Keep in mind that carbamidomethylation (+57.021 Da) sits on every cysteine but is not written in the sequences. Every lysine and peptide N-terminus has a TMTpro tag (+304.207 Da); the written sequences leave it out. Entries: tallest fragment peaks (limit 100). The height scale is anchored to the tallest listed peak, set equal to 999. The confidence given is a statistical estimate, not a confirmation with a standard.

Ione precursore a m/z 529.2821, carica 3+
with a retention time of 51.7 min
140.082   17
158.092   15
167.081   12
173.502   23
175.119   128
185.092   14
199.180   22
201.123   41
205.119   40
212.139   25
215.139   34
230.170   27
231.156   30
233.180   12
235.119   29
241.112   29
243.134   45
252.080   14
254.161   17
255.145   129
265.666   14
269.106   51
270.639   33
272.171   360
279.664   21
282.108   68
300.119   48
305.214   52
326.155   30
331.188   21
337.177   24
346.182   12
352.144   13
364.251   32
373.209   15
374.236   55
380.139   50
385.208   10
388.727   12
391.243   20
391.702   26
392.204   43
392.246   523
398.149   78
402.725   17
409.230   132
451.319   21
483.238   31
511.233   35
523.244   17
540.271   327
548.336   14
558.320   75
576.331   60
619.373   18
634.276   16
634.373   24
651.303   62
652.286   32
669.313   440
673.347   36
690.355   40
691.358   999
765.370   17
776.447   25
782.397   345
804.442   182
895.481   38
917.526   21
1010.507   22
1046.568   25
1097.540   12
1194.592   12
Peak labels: 158.092: y1-NH3+, 167.081: PS-H2O internal, 175.119: y1+, 185.092: PS internal, 205.119: y3++, 215.139: LE-CO internal, 235.119: HP internal, 241.112: MH-CO internal, 243.134: LE internal, 254.161: y2-H2O+, 255.145: y2-NH3+, 269.106: MH internal, 270.639: y4++, 272.171: y2+, 282.108: PSD-H2O internal, 300.119: PSD internal, 305.214: tag ion, 326.155: y5-H2O++, 364.251: a1+, 380.139: EMH-H2O internal, 391.702: y6++, 392.204: y3-NH3+, 392.246: b1+, 398.149: EMH internal, 409.230: y3+, 511.233: LEMH internal, 523.244: y4-NH3+, 540.271: y4+, 548.336: a3+, 558.320: b3-H2O+, 576.331: b3+, 651.303: y5-H2O+, 652.286: y5-NH3+, 669.313: y5+, 673.347: b4-H2O+, 691.358: b4+, 765.370: y6-NH3+, 776.447: a5+, 782.397: y6+, 804.442: b5+, 895.481: y7+, 917.526: b6+, 1010.507: y8+, 1046.568: b7+, 1097.540: y9+, 1194.592: y10+
Matches:
1. SPSDILEMHPR | high, 99%
Mods: only the fixed ones
Formula: C62[13C]7H113N17[15N]2O21S
Calculated mass: 1584.8255 Da
Precursor mass error: -0.6 ppm
Explained intensity: 89%
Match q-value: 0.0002
Protein: Selenoprotein I (Selenoi, B4F7D7)
Position in protein: 380-390
Taxon: Rattus norvegicus

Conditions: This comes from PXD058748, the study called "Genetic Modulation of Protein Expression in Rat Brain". The origin of the sample is Rattus norvegicus. Protein cleavage by trypsin. The fragmentation method was HCD, and the measurements were made on Orbitrap Fusion.